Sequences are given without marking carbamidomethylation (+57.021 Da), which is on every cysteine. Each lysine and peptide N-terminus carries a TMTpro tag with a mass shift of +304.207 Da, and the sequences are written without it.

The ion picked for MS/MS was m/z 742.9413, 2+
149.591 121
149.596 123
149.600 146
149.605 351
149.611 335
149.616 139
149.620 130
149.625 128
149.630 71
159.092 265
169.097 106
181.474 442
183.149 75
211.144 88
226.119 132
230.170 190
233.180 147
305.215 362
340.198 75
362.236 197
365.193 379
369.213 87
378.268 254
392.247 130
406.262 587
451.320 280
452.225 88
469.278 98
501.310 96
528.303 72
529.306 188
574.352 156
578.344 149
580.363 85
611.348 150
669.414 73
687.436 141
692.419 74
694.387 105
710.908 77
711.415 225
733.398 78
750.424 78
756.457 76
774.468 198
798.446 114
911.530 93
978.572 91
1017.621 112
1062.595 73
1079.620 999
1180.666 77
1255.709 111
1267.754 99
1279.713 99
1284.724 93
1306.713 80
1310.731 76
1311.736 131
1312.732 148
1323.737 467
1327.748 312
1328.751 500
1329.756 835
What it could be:
* TPALSPQRPLT | 99%
Modified residues: only the fixed ones; Formula: C60[13C]7H114N16[15N]2O19; Bond coverage: 5 of 10; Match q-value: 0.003; Residues whose order the peaks leave open: P2-A3, P6-R8, P9-T11
Identified fragments: 711.415 y6; 798.446 y7; 911.530 y8; 1079.620 y10; 406.262 b1; 574.352 b3; 687.436 b4; 774.468 b5; 578.344 b8²⁺; 469.278 y4-NH3; 694.387 y6-NH3; 1062.595 y10-NH3; 756.457 b5-H2O; 378.268 a1; 369.213 PALS internal; 305.215 intact tag

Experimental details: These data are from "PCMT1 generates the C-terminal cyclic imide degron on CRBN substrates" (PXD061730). The study's record names Homo sapiens and Mus musculus. Recorded for this sample: run type: fraction series; material: hippocampus; tmt channels: wild type and Crbn knockout mice (4 each); fraction: 4. Enzymatic digestion was performed using trypsin. Which instrument and fragmentation? Orbitrap Eclipse and HCD.